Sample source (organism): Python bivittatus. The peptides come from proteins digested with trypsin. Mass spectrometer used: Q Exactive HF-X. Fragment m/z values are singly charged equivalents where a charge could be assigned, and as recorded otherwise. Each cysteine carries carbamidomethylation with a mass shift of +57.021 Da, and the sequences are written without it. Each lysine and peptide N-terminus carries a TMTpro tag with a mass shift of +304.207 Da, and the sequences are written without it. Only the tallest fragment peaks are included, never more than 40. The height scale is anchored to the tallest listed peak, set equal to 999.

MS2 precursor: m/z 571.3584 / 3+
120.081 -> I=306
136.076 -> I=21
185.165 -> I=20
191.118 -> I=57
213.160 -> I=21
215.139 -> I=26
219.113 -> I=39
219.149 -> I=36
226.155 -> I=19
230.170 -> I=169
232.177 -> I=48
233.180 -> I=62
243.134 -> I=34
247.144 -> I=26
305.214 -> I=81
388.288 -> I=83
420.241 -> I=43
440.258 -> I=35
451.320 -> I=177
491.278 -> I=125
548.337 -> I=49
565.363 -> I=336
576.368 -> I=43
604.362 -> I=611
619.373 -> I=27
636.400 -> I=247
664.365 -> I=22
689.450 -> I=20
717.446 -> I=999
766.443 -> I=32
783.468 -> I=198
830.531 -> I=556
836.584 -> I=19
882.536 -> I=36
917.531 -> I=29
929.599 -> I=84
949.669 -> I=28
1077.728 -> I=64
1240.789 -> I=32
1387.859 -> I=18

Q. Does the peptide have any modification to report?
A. No, none.

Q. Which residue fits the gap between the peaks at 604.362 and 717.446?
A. With a residue mass of 113.084, leucine or isoleucine (L/I) matches the gap of 113.084.

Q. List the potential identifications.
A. DAIILVFANK, probability 0.99

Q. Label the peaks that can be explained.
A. [(120.081, "F immonium"), (185.165, "internal LV-28"), (191.118, "internal FA-28"), (213.160, "internal LV"), (219.113, "internal FA"), (219.149, "internal VF-28"), (247.144, "internal VF"), (305.214, "whole tag"), (420.241, "b1"), (451.320, "y1"), (491.278, "b2"), (548.337, "y2-17"), (565.363, "y2"), (576.368, "a3"), (604.362, "b3"), (619.373, "y3-17"), (636.400, "y3"), (689.450, "a4"), (717.446, "b4"), (766.443, "y4-17"), (783.468, "y4"), (830.531, "b5"), (882.536, "y5"), (929.599, "b6")]

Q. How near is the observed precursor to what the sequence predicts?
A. Since the calculated m/z is 571.3583, the error works out to +0.3 ppm.

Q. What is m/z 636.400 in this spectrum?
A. It is y3 at m/z 636.400: the last 3 residues (ANK), charge 1+.

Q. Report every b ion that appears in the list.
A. b1, b2, b3, b4, b5 and b6.

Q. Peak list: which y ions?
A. y1, y2, y3, y4 and y5.